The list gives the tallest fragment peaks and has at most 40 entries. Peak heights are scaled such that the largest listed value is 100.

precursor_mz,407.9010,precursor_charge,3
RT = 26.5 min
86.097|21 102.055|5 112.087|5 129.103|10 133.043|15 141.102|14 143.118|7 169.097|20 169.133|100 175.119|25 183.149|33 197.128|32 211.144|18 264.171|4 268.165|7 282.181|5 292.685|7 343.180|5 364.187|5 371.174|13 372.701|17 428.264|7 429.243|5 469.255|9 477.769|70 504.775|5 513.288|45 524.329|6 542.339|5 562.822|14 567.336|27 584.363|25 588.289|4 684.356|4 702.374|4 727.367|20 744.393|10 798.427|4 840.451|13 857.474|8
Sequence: PVAPLC[Carbamidomethyl]PGRVR
Assignment confidence: 99%
Monoisotopic mass: 1220.6812 Da
Mass error: -0.0 ppm
Bond coverage: 7 of 10
Protein: Alpha-2-HS-glycoprotein (Ahsg, P24090)
Specificity: one end was not made by the enzyme
Order not shown by the fragments: P7-V10
Annotated peaks:
m/z 86.10: immonium L/I
m/z 112.09: immonium R-NH3
m/z 133.04: immonium C(cam)
m/z 141.10: int(AP-CO)
m/z 169.10: int(AP)
m/z 169.13: a2
m/z 175.12: y1
m/z 183.15: int(PL-CO)
m/z 197.13: b2
m/z 211.14: int(PL)
m/z 268.17: b3
m/z 282.18: int(APL)
m/z 292.69: y5++
m/z 364.19: y6-NH3++
m/z 371.17: int(PLC[Carbamidomethyl])
m/z 372.70: y6++
m/z 429.24: y7++
m/z 469.26: y8-NH3++
m/z 477.77: y8++
m/z 504.78: y9-NH3++
m/z 513.29: y9++
m/z 562.82: y10++
m/z 567.34: y5-NH3
m/z 584.36: y5
m/z 727.37: y6-NH3
m/z 744.39: y6
m/z 840.45: y7-NH3
m/z 857.47: y7

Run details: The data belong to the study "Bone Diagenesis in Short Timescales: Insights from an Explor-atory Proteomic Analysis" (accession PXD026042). Origin (species): Rattus rattus. Sample conditions: material: limb bone; extract: acid-insoluble guanidine hydrochloride extract. Digest: trypsin. The spectra were recorded on Q Exactive HF.